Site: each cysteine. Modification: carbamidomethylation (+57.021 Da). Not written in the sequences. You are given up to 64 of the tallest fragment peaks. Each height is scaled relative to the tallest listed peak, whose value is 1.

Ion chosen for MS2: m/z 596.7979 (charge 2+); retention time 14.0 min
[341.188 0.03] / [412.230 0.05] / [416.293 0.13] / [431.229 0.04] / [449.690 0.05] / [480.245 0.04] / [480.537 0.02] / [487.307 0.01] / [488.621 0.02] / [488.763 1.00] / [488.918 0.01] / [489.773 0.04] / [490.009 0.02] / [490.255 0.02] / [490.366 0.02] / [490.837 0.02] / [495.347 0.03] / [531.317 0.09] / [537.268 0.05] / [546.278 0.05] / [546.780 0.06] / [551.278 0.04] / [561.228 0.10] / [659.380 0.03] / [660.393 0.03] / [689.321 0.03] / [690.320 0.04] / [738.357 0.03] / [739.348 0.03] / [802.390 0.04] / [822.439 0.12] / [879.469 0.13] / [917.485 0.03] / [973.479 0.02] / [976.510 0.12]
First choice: TDPGYQDKIR
Probability: 0.99
Modified residues: none
Theoretical neutral mass: 1191.5884 Da
Precursor mass error: -6.0 ppm
Share of listed intensity explained: 76%
Cleavages seen: 7 of 9
Measured neutral mass: 1191.581 Da
Annotated peaks: 416.293 = y3; 431.229 = y7-H2O^2; 480.245 = y8-NH3^2; 488.763 = y8^2; 531.317 = y4; 537.268 = y9-H2O^2; 546.278 = y9^2; 546.780 = y9^2 isotope; 561.228 = int PGYQD; 659.380 = y5; 689.321 = int PGYQDK; 822.439 = y6; 879.469 = y7; 976.510 = y8

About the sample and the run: The proteins underwent trypsin digestion. Source instrument: maXis.